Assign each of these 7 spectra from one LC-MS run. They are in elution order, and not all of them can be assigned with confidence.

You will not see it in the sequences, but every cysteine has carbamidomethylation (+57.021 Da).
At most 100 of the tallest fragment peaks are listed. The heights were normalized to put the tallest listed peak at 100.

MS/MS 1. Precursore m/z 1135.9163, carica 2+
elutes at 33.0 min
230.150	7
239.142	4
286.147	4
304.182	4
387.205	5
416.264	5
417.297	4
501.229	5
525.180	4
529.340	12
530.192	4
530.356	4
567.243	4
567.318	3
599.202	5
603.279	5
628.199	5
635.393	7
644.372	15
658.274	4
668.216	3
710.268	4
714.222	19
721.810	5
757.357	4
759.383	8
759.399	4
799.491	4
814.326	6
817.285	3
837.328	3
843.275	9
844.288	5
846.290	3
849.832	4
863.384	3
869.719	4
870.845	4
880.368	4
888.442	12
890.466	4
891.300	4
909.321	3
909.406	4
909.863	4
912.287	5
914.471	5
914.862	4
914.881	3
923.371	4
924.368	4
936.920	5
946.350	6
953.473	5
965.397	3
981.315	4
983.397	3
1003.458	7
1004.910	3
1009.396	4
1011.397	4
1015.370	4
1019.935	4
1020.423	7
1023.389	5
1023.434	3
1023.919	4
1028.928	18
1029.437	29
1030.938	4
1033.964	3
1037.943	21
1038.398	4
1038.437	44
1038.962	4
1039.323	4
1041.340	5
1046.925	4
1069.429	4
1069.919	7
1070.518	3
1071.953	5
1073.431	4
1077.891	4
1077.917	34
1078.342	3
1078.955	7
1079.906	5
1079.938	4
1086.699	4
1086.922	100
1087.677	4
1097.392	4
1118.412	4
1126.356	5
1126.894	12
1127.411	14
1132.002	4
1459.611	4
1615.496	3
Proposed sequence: KTS[+79.9663]SDDES[+79.9663]EEDEDDLLQR [0.55]; else KTSS[+79.9663]DDES[+79.9663]EEDEDDLLQR [0.40]
These differ only in where the modification sits.
Source protein: U3 small nucleolar RNA-associated protein 18 homolog (UTP18, Q9Y5J1)
Peak annotations (first sequence):
- 416.264: y3+
- 529.340: y4+
- 644.372: y5+
- 759.399: y6+
- 888.442: y7+
- 1003.458: y8+
- 230.150: b2+
- 599.202: b5+
- 714.222: b6+
- 843.275: b7+
- 286.147: y2-NH3+
- 1459.611: y12-H3PO4+
- 501.229: b5-H3PO4+
- 912.287: b8-H3PO4+
- 1041.340: b9-H3PO4+
- 1086.922: parent-H3PO4++
- 1126.894: parent-H2O++
- 1127.411: parent-NH3++

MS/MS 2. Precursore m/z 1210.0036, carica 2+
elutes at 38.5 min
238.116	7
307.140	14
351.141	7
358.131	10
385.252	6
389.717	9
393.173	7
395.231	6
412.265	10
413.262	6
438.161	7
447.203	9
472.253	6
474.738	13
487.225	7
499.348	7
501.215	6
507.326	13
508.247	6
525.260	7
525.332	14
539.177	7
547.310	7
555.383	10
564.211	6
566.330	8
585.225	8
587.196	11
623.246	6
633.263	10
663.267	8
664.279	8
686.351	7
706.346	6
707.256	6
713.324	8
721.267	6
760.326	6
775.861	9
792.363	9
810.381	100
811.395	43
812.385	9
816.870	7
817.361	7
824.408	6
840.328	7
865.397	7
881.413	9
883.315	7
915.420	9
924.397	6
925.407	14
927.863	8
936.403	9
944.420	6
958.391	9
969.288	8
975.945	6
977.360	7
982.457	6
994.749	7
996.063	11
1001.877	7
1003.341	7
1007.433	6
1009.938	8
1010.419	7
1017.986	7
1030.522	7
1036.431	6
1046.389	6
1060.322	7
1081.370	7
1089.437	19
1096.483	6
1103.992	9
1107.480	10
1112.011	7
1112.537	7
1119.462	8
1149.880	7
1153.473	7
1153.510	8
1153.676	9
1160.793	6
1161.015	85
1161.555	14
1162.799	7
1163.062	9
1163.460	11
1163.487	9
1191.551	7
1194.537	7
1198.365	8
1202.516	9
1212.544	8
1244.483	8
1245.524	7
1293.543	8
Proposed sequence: LQGLLGS[+79.9663]DDEEQEDPKDYCK [0.90]
Precursor mass error: -0.3 ppm | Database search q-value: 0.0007 | Source protein: SRSF protein kinase 3 (SRPK3, Q9UPE1) | Order not fixed by the main ion series: G3-L5, G6-E13, D17-Y18, C19-K20
Peak annotations:
- 307.140: y2+
- 585.225: y4+
- 713.324: y5+
- 810.381: y6+
- 925.407: y7+
- 1089.437: y18++
- 1153.473: y19++
- 525.332: b5+
- 792.363: y6-H2O+
- 1036.431: y8-H2O+
- 1293.543: y10-H2O+
- 395.231: b4-NH3+
- 507.326: b5-H2O+
- 1161.015: parent-H3PO4++

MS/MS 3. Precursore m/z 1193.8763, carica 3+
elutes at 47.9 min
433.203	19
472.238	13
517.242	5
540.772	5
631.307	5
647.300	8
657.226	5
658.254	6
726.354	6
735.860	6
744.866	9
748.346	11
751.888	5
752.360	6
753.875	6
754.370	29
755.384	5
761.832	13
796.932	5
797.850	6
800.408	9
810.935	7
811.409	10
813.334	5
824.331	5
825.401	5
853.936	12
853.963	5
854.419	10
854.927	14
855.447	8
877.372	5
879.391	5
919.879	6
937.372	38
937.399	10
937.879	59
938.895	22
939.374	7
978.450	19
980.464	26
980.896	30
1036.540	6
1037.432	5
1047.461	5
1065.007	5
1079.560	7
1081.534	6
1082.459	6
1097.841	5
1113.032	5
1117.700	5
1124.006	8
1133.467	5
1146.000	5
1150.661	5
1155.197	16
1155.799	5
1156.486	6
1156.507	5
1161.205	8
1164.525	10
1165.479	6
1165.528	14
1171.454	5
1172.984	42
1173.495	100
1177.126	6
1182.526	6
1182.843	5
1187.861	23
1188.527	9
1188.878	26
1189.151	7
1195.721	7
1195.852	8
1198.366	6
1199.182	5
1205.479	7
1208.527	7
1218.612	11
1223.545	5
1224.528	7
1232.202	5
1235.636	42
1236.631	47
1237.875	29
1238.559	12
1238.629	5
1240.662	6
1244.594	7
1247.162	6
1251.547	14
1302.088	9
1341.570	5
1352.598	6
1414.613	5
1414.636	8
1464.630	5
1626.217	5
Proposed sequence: EAKPGAAEPEVGVPSSLSPSS[+79.9663]PSSSWTETDVEER [0.65]; else EAKPGAAEPEVGVPSSLSPS[+79.9663]SPSSSWTETDVEER [0.15]
These differ only in where the modification sits.
Source protein: 2',5'-phosphodiesterase 12 (PDE12, Q6L8Q7)
Peak annotations (first sequence):
- 433.203: y3+
- 647.300: y5+
- 748.346: y6+
- 978.450: y8+
- 1164.525: y9+
- 1251.547: y10+
- 761.832: y13++
- 937.372: y16++
- 980.896: y17++
- 1037.432: y18++
- 1172.984: y21++
- 1626.217: y31++
- 754.370: b8+
- 980.464: b10+
- 1235.636: b13+
- 753.875: b16++
- 853.936: b18++
- 1208.527: b25++
- 1124.006: y21-H3PO4++
- 1218.612: b13-NH3+
- 744.866: b16-H2O++
- 1156.507: b24-NH3++
- 1161.205: parent-H3PO4+++
- 1187.861: parent-H2O+++
- 472.238: int PSSLS
- 937.879: y16++ isotope
- 1165.528: y9+ isotope
- 1173.495: y21++ isotope
- 1236.631: b13+ isotope

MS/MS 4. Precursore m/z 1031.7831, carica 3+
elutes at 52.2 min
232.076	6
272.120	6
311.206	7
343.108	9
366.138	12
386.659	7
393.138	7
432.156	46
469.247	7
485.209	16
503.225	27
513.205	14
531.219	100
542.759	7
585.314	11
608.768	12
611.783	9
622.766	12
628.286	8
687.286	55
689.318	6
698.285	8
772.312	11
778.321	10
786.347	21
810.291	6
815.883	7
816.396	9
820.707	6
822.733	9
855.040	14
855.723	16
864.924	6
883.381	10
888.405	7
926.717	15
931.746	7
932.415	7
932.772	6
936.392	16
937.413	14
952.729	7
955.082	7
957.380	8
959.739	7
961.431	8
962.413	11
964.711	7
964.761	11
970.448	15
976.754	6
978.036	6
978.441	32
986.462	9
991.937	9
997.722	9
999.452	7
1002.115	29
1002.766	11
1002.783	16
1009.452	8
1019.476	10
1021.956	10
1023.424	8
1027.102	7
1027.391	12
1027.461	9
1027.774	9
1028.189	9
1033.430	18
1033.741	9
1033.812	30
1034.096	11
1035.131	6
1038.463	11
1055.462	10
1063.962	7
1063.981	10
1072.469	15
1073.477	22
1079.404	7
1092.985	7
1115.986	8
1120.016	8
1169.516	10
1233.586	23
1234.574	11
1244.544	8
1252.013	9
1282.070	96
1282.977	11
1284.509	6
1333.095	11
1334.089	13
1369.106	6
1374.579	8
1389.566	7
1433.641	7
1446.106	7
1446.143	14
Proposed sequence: EACAVPEPQESGSEEHLPLSQFT[+79.9663]TVDR [0.35]; else EACAVPEPQESGSEEHLPLS[+79.9663]QFTTVDR [0.30]; else EACAVPEPQESGSEEHLPLSQFTT[+79.9663]VDR [0.20]
These differ only in where the modification sits.
Source protein: Protein DOP1B (DOP1B, Q9Y3R5)
Peak annotations (first sequence):
- 1033.430: y8+
- 991.937: y17++
- 1282.070: y22++
- 432.156: b4+
- 531.219: b5+
- 628.286: b6+
- 1120.016: y20-H3PO4++
- 1433.641: y26-H3PO4++
- 343.108: b3-H2O+
- 513.205: b5-H2O+
- 1021.956: b19-H2O++
- 503.225: a5+

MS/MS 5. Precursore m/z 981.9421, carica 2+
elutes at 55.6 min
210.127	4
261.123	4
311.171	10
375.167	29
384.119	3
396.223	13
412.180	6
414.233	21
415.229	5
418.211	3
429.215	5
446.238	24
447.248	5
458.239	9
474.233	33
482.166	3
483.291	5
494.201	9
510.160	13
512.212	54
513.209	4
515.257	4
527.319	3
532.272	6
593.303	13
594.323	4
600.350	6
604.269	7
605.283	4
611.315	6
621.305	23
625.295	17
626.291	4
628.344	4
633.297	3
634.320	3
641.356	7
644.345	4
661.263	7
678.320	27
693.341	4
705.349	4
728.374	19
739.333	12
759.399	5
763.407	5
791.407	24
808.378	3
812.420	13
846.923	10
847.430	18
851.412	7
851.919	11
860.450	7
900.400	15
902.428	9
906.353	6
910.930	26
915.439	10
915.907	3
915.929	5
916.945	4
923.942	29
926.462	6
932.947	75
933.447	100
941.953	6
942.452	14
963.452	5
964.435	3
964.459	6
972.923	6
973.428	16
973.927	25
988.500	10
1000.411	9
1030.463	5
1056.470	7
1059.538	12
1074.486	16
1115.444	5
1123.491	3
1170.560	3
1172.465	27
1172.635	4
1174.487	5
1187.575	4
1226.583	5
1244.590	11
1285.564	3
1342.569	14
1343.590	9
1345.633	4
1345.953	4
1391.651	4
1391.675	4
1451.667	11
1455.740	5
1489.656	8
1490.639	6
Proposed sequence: YPNVFGIGDCTNLPTS[+79.9663]K [0.90]; else YPNVFGIGDCTNLPT[+79.9663]SK [0.05]
These differ only in where the modification sits.
Precursor mass error: +5.2 ppm | Source protein: Sulfide:quinone oxidoreductase, mitochondrial (SQOR, Q9Y6N5) | Order not fixed by the main ion series: P14-K17
Peak annotations (first sequence):
- 512.212: y4+
- 625.295: y5+
- 739.333: y6+
- 1000.411: y8+
- 1115.444: y9+
- 1172.465: y10+
- 1285.564: y11+
- 1342.569: y12+
- 1489.656: y13+
- 900.400: y16++
- 261.123: b2+
- 375.167: b3+
- 474.233: b4+
- 621.305: b5+
- 678.320: b6+
- 791.407: b7+
- 963.452: b9+
- 1123.491: b10+
- 1451.667: b13+
- 414.233: y4-H3PO4+
- 494.201: y4-H2O+
- 527.319: y5-H3PO4+
- 641.356: y6-H3PO4+
- 902.428: y8-H3PO4+
- 1074.486: y10-H3PO4+
- 1187.575: y11-H3PO4+
- 1244.590: y12-H3PO4+
- 1391.651: y13-H3PO4+
- 851.412: y16-H3PO4++
- 604.269: b5-NH3+
- 446.238: a4+
- 932.947: parent-H3PO4++
- 972.923: parent-H2O++
- 973.428: parent-NH3++
- 311.171: int PNV
- 418.211: int NVFG
- 458.239: int PNVF
- 628.344: int PNVFGI
- 851.919: y16-H3PO4++ isotope
- 933.447: parent-H3PO4++ isotope
- 964.459: b9+ isotope
- 973.927: parent-NH3++ isotope

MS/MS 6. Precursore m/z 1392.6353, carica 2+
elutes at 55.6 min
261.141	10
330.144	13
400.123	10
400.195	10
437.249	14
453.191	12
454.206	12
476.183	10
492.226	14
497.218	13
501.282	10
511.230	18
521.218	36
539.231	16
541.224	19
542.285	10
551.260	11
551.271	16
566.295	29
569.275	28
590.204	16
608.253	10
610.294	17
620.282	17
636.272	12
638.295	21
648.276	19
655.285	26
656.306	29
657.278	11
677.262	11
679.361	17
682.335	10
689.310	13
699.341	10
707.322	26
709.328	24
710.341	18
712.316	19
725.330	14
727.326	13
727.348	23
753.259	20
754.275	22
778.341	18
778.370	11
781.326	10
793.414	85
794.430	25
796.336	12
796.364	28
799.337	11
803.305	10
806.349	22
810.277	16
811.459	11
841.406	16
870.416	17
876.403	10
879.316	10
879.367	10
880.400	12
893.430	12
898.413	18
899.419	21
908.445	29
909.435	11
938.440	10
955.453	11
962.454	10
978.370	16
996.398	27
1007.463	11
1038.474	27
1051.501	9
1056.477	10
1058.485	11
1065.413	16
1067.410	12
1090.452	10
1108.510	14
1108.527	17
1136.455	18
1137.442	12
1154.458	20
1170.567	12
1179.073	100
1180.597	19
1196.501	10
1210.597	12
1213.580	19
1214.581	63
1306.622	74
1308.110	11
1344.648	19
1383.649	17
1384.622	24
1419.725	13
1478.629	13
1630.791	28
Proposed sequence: YPS[+79.9663]PPMGSVSAPNLPTAEDNLEYVR [0.99]
Precursor mass error: +1.7 ppm | Source protein: Crk-like protein (CRKL, P46109) | Order not fixed by the main ion series: Y1-S3, P4-M6, S8-V9, S10-A11, P12-N13, P15-T16, A17-E18, N20-L21, Y23-R25
Peak annotations:
- 437.249: y3+
- 566.295: y4+
- 793.414: y6+
- 908.445: y7+
- 1108.527: y9+
- 1306.622: y11+
- 1419.725: y12+
- 1630.791: y14+
- 1179.073: y22++
- 753.259: b6+
- 810.277: b7+
- 996.398: b9+
- 1154.458: b11+
- 1478.629: b14+
- 1170.567: y22-NH3++
- 1213.580: y23-H3PO4++
- 330.144: b3-H3PO4+
- 655.285: b6-H3PO4+
- 712.316: b7-H3PO4+
- 799.337: b8-H3PO4+
- 879.316: b8-H2O+
- 898.413: b9-H3PO4+
- 978.370: b9-H2O+
- 1065.413: b10-H2O+
- 1056.477: b11-H3PO4+
- 1136.455: b11-H2O+
- 400.123: a3+
- 1383.649: parent-H2O++
- 569.275: int PPMGSV
- 590.204: int PS[+79.9663]PPM

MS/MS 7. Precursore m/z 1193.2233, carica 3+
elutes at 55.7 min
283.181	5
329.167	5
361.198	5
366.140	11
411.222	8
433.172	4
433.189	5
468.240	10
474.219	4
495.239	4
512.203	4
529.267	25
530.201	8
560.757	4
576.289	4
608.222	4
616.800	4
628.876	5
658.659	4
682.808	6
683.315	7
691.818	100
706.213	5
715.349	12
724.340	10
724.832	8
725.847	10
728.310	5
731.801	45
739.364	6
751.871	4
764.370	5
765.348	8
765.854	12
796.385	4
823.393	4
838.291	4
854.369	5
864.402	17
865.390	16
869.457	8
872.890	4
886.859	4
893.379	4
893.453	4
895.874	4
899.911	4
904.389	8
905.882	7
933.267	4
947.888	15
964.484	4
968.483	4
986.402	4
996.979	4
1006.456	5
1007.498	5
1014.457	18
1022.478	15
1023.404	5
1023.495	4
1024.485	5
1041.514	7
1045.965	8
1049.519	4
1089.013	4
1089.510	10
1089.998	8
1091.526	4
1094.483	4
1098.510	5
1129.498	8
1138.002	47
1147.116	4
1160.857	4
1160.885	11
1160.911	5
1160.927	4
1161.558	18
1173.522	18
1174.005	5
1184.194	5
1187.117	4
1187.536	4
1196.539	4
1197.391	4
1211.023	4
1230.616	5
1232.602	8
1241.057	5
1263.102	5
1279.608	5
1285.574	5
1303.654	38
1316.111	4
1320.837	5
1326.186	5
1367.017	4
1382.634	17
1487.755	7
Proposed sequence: APELPSGSGPEPLAPSPVS[+79.9663]PTFPPSSPSDWPQER [0.85]
Precursor mass error: +0.9 ppm | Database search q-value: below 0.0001 | Source protein: Tensin-2 (TNS2, Q63HR2) | Order not fixed by the main ion series: A1-L4, P5-S8, P12-L13, P15-S16, P17-V18, P20-T21, P24-S26, P27-D29, P31-R34
Peak annotations:
- 529.267: y4+
- 715.349: y5+
- 1014.457: y8+
- 1285.574: y11+
- 1382.634: y12+
- 691.818: y12++
- 765.348: y13++
- 864.402: y15++
- 947.888: y16++
- 1045.965: y18++
- 1138.002: y20++
- 1173.522: y21++
- 411.222: b4+
- 739.364: b8+
- 796.385: b9+
- 893.453: b10+
- 1022.478: b11+
- 1232.602: b13+
- 1303.654: b14+
- 1487.755: b16+
- 682.808: y12-H2O++
- 683.315: y12-NH3++
- 996.979: y18-H3PO4++
- 1089.013: y20-H3PO4++
- 1129.498: y20-NH3++
- 1187.536: parent-NH3+++
- 765.854: y13++ isotope
- 1089.510: y20-H3PO4++ isotope

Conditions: Organism of origin: Homo sapiens. Digestion was done with trypsin. The mass spectrometer was autoflex.